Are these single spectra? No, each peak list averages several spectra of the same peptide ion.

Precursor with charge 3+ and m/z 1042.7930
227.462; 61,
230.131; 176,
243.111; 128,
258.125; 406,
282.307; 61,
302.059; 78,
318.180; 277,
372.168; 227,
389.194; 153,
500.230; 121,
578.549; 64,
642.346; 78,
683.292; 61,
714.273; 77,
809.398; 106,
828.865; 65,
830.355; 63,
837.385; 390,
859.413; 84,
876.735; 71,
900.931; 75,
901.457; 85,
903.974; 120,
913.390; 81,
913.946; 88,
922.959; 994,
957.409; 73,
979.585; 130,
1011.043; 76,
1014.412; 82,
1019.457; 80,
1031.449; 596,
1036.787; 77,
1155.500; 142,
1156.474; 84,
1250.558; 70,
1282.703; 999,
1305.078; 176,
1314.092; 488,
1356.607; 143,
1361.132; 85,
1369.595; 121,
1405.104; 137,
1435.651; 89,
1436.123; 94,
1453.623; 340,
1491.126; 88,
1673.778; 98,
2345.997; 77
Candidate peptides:
* AWNQPGNNGQDRDPWGSSKPGGNSEGN[Deamidated]GNK, tentative
Ions assigned:
230.13,a2
243.11,internal-NQ
258.13,b2
318.18,y3
372.17,b3
500.23,b4
828.87,y17-NH3++
837.39,y17++
1014.41,y11-NH3
1031.45,y11
1036.79,parent-H2O+++
1305.08,y26-H2O++
1314.09,y26++
1369.60,y27-NH3++
1405.10,b27++
1453.62,b13
1673.78,y17

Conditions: Species of origin: Escherichia coli. Fragmentation was done with HCD.